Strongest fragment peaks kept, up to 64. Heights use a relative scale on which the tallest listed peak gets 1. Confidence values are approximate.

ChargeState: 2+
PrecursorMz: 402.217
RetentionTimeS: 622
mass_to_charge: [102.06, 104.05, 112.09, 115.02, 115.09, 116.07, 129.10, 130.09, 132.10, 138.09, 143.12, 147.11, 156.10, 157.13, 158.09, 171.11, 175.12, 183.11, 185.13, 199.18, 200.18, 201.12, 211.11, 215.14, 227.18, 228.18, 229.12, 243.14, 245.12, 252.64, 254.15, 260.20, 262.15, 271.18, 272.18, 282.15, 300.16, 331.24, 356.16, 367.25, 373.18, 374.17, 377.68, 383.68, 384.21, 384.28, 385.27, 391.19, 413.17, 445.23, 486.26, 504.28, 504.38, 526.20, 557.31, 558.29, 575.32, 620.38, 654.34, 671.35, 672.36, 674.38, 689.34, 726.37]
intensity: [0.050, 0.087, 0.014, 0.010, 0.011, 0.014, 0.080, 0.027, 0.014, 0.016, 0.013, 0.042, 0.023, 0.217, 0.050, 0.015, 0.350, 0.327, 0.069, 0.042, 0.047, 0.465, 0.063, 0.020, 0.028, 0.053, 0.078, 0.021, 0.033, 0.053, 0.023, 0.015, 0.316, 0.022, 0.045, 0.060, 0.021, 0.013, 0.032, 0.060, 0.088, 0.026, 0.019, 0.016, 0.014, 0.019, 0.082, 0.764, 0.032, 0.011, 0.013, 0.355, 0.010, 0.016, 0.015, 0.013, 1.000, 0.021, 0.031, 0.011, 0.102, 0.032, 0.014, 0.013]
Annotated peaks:
175.12 → y1 +R
262.15 → y2 +S
391.19 → y3 +E
504.28 → y4 +I
252.64 → y4(2+)
575.32 → y5 +A
674.38 → y6 +V
229.12 → b2 +EV
300.16 → b3 +A
158.09 → y1-NH3
245.12 → y2-NH3
373.18 → y3-H2O
374.17 → y3-NH3
486.26 → y4-H2O
557.31 → y5-H2O
558.29 → y5-NH3
211.11 → b2-H2O
282.15 → b3-H2O
102.06 → a1
201.12 → a2
143.12 → int VA-CO
157.13 → int AI-CO
171.11 → int VA
185.13 → int AI
215.14 → int IE-CO
243.14 → int IE
112.09 → Imm-R-NH3
Peptide: EVAIESR, probability 75%; alternatively EVALESR, probability 25%

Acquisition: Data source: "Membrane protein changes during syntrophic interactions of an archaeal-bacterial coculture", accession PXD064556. The study's record names Nitratidesulfovibrio vulgaris str. Hildenborough and Methanococcus maripaludis S2. Sample details: treatment: monoculture; material: whole cells; medium: CCMA medium, anaerobic, 37 °C; time: stationary phase. Digestion was done with trypsin. Tandem mass spectra were obtained on Orbitrap Exploris 480 by means of HCD fragmentation.